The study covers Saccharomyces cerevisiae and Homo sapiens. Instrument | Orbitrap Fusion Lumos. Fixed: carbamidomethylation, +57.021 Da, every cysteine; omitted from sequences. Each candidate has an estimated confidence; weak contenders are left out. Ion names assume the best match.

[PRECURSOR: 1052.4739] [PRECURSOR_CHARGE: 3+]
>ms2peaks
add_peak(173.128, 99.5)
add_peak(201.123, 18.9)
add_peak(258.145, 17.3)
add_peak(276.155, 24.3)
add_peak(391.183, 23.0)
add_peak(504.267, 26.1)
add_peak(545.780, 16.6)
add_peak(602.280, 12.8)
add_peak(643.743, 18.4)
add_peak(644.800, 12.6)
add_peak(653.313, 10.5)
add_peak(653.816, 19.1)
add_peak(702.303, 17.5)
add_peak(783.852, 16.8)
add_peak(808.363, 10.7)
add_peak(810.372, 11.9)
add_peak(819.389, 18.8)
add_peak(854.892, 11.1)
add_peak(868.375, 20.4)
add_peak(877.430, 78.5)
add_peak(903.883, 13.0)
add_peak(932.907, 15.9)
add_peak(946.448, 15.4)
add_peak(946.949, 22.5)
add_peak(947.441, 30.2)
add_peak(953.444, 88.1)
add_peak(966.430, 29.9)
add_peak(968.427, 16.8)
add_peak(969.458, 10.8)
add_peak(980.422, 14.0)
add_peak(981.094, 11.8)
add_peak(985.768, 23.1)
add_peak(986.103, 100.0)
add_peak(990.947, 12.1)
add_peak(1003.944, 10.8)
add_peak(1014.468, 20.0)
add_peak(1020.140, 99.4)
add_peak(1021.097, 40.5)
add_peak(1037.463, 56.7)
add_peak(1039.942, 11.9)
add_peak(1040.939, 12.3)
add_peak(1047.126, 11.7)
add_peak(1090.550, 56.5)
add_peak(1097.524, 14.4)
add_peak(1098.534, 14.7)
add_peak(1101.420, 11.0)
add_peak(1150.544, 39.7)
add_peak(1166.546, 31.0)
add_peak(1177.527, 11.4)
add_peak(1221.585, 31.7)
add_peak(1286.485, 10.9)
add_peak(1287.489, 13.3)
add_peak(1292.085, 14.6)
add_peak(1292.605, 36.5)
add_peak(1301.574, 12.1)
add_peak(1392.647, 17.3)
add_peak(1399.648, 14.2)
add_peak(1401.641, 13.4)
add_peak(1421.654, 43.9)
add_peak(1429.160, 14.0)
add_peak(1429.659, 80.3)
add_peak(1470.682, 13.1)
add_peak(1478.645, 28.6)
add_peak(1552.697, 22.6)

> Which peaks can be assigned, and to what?
276.155 -> y2 | 391.183 -> y3 | 504.267 -> y4 | 877.430 -> y7 | 1037.463 -> y8 | 1150.544 -> y9 | 1221.585 -> y10 | 1292.605 -> y11 | 1421.654 -> y12 | 1552.697 -> y13 | 946.448 -> y16(2+) | 985.768 -> y24(3+) | 201.123 -> b2 | 969.458 -> b8 | 1097.524 -> b9 | 258.145 -> y2-18 | 1429.160 -> y24-98(2+) | 1166.546 -> b10-98 | 173.128 -> a2 | 602.280 -> int PFELD | 946.949 -> y16(2+) iso1 | 947.441 -> y16(2+) iso2 | 1098.534 -> b9 iso1

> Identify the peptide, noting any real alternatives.
SIPEEQREQS[+79.9663]PNKMEAALCPFELDEK (0.99)